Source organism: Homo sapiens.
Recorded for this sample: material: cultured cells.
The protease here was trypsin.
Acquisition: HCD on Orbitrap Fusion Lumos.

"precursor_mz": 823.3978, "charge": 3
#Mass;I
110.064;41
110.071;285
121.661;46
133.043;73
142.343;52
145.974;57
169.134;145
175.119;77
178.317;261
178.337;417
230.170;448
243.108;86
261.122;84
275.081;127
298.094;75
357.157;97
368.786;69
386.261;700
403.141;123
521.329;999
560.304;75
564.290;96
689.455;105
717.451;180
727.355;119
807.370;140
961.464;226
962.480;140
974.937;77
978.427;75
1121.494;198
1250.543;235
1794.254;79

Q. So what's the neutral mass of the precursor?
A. The m/z less the proton mass (1.00728), all multiplied by 3, is 2467.172 Da.

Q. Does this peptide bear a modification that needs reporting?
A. Yes, a TMT 6/10/11-plex tag on K2, carbamidomethylation on C5 and carbamidomethylation on C10.

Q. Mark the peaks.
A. 175.119 -> y1 +R | 564.290 -> y4 +FNQ | 727.355 -> y5 +Y | 961.464 -> y7 +HP | 1121.494 -> y8 +C(+57.02) | 1250.543 -> y9 +E | 521.329 -> b2 +YK(+229.16) | 717.451 -> b4 +PV | 689.455 -> a4 | 243.108 -> internal NQ | 261.122 -> internal PY | 275.081 -> internal C(+57.02)N | 357.157 -> internal PVC(+57.02) | 403.141 -> internal C(+57.02)NQ | 110.071 -> Imm-H | 133.043 -> Imm-C(cam) | 230.170 -> whole tag

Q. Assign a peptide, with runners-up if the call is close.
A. YK(+229.16)PVC(+57.02)NQVEC(+57.02)HPYFNQR
Reliability: 0.99

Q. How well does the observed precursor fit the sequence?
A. The theoretical value, m/z 823.3982, yields a relative error of -0.5 ppm.

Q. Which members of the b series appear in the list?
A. b2 and b4.

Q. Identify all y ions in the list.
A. y1, y4, y5, y7, y8 and y9.

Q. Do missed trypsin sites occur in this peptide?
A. No, none.